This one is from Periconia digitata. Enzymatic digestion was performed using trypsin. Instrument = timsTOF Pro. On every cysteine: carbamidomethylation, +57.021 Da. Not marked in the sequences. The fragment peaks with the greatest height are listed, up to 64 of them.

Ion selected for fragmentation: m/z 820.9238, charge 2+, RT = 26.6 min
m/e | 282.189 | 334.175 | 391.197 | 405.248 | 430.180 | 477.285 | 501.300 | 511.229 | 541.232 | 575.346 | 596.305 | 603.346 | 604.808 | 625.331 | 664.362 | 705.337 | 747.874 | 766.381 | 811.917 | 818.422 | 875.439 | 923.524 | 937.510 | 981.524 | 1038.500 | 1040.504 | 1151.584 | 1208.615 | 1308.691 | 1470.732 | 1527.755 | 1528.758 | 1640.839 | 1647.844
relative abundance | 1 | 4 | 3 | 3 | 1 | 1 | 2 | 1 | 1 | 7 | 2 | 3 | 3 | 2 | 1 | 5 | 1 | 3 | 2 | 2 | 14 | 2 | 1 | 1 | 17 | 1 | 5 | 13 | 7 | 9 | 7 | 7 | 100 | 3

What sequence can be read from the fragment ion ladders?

The neutral mass calculated from the precursor m/z 820.9238 and charge 2+ is 1639.833 Da.

Series: y; read from: C-terminus; start: water plus a proton (19.018):
y 705.337: +686.319 = a gap, not read here
y 818.422: +113.085 = L/I
y 875.439: +57.017 = G
y 1038.500: +163.061 = Y
y 1151.584: +113.084 = L/I
y 1208.615: +57.031 = G
y 1470.732: +262.117 = a gap that fits V + Y (order open)
y 1527.755: +57.023 = G
From the last y ion to the intact peptide (MH+): 113.09 = L/I

Reading from the N-terminal end, the b series starts at a proton (1.007):
b 334.175: +333.168 = a gap that fits F + W (order open)
b 603.346: +269.171 = a gap that fits L/I + R (order open)

Joining the ladders at b 334.175 and y 1470.732: 163.06 = Y
Joining the ladders at b 334.175 and y 1208.615: 99.06 = V

Partial sequence: LGYVGLYGL[gap 686.319]. I and L are not distinguished.

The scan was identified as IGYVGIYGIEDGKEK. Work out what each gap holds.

686.319: EDGKEK, 686.324 by calculation
The whole peptide comes to 1639.846 Da, against 1639.833 measured.

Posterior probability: 0.99
Marked peaks:
- b3, 334.175
- int. GIYG, 391.197
- b6, 603.346
- y11²⁺, 604.808
- y6, 705.337
- b14²⁺, 747.874
- precursor-H2O²⁺, 811.917
- y7, 818.422
- y8, 875.439
- y9, 1038.500
- y10, 1151.584
- y11, 1208.615
- y13, 1470.732
- y14, 1527.755
- y14 M+1, 1528.758
- precursor, 1640.839